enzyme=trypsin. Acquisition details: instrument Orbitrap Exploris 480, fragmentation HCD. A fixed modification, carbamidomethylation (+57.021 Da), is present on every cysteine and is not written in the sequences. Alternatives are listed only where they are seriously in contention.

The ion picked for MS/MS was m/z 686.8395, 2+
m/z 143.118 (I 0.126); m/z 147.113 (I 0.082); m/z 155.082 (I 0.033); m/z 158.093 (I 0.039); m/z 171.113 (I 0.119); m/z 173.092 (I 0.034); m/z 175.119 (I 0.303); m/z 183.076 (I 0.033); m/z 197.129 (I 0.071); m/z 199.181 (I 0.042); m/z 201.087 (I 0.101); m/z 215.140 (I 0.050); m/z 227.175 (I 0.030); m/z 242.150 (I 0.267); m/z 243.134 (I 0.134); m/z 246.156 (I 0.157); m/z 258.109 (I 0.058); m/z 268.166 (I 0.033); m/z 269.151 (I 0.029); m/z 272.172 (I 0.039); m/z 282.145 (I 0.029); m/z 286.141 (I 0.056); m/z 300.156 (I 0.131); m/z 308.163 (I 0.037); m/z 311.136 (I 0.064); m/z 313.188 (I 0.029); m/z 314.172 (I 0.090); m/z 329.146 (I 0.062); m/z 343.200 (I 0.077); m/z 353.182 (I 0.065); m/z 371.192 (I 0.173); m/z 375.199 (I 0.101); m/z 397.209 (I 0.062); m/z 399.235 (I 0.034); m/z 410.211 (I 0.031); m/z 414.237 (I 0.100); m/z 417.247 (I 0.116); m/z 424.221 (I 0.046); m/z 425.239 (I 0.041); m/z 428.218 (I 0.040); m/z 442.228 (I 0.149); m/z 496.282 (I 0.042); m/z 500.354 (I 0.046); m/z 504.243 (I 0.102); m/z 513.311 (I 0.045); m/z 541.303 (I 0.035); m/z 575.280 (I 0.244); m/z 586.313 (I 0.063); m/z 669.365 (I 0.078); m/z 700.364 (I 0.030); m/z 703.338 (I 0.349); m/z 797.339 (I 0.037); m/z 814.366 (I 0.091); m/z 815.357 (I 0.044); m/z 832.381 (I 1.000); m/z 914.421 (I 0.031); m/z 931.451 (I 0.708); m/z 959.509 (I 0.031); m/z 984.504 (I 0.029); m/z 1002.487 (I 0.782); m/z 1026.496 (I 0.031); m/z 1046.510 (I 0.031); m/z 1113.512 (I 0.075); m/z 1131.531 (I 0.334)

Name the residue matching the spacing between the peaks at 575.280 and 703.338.
Subtraction gives 128.058, which matches the residue mass of glutamine (Q) (128.059).

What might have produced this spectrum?
AGLEAVEQAEEAR [very strong]

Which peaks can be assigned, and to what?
[(143.118, "internal GL-28"), (158.093, "y1-17"), (171.113, "internal GL"), (173.092, "internal EA-28"), (175.119, "y1"), (183.076, "internal EA-18"), (201.087, "internal EA"), (215.140, "internal LE-28"), (242.150, "b3"), (243.134, "internal LE"), (246.156, "y2"), (258.109, "internal EQ"), (282.145, "internal GLE-18"), (300.156, "internal GLE"), (311.136, "internal EQA-18"), (314.172, "internal LEA"), (329.146, "internal EQA"), (343.200, "a4"), (353.182, "b4-18"), (371.192, "b4"), (375.199, "y3"), (414.237, "a5"), (424.221, "b5-18"), (428.218, "internal AVEQ"), (442.228, "b5"), (504.243, "y4"), (541.303, "b6"), (575.280, "y5"), (703.338, "y6"), (814.366, "y7-18"), (815.357, "y7-17"), (832.381, "y7"), (914.421, "y8-17"), (931.451, "y8"), (1002.487, "y9"), (1113.512, "y10-18"), (1131.531, "y10")]

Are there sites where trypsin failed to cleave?
No, none.

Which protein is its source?
KETTIN (Bmkettin, Q8T103), residues 2883 to 2895 (not unique: other genes encoding it, 1).